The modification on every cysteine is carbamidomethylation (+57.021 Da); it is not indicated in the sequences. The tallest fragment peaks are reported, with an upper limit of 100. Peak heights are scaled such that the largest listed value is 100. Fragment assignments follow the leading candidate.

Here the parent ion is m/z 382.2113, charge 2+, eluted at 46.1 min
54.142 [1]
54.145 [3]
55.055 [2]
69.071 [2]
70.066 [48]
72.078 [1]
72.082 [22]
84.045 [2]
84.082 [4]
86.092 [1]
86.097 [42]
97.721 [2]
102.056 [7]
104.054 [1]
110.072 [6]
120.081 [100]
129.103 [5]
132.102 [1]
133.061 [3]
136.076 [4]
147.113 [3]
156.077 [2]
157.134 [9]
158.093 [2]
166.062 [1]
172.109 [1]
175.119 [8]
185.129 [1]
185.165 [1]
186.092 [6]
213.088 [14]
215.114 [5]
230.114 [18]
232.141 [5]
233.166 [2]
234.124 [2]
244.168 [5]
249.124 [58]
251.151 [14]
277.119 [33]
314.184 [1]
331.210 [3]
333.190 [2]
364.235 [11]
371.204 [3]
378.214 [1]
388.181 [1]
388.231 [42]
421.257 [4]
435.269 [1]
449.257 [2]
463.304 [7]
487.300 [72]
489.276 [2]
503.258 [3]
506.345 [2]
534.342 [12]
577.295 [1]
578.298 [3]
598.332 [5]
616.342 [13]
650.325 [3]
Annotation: 175.119 = y1 +R, 232.141 = y2 +G, 331.210 = y3 +V, 388.231 = y4 +G, 487.300 = y5 +V, 616.342 = y6 +E, 277.119 = b2 +FE, 158.093 = y1-NH3, 215.114 = y2-NH3, 314.184 = y3-NH3, 371.204 = y4-NH3, 598.332 = y6-H2O, 249.124 = a2, 72.082 = Imm-V, 84.045 = Imm-E-H2O, 102.056 = Imm-E, 120.081 = Imm-F
Likeliest peptide: FEVGVGR
Match confidence: very strong
Close rivals: none close
Chemical formula: C34H54N10O10; Calculated monoisotopic mass: 762.4024 Da; Precursor mass error: +7.3 ppm; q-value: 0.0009; Observed mass: 762.408 Da; Order not shown by the fragments: none

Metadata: The sample originates from Nematostella vectensis. Experimental condition: material: whole polyps (3 females pooled); strain: North Carolina population; treatment: control (20 °C, normal conditions). Protein digestion was performed with trypsin. Spectra were acquired by HCD fragmentation; the instrument was Q Exactive.